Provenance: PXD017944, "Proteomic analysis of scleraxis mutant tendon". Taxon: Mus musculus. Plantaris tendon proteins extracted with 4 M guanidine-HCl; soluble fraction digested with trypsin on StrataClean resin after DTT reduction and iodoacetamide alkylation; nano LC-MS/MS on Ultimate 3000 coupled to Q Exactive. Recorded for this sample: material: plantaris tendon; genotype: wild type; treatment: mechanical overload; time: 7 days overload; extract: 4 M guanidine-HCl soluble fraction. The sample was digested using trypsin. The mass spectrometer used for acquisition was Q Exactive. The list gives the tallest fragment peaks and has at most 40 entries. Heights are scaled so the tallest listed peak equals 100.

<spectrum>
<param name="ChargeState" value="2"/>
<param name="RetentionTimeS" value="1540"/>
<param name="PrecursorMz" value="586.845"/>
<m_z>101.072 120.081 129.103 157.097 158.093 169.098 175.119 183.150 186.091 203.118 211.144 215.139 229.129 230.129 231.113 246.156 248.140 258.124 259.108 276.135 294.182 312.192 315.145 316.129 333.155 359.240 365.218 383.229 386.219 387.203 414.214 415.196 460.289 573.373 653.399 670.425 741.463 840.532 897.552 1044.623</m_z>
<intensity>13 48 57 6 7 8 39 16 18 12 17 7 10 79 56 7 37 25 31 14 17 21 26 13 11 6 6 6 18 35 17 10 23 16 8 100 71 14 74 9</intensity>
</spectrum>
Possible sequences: {"QFGVAPLTIAR": "99%"}
Mods: none
Theoretical neutral mass: 1171.6713 Da
Intensity explained: 78%
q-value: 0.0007
From protein: Collagen alpha-3(VI) chain (Col6a3, E9PWQ3)
Taxon: Mus musculus
Measured neutral mass: 1171.675 Da
Identified fragments:
670.43  y6+
897.55  y9+
741.46  y7+
129.10  internal GV-CO
120.08  immonium F
175.12  y1+
248.14  a2+
259.11  b2-NH3+
315.15  b3-H2O+
258.12  b2-H2O+
460.29  y4+
312.19  internal PLT
211.14  internal PL
414.21  b4-H2O+
294.18  internal PLT-H2O
183.15  internal PL-CO
573.37  y5+
840.53  y8+
276.14  b2+
101.07  a1+
316.13  b3-NH3+
333.16  b3+
229.13  y2-NH3+
415.20  b4-NH3+
1044.62  y10+
169.10  internal AP
653.40  y6-NH3+
215.14  internal LT
158.09  y1-NH3+
246.16  y2+
157.10  internal GV
383.23  internal APLT
359.24  y3+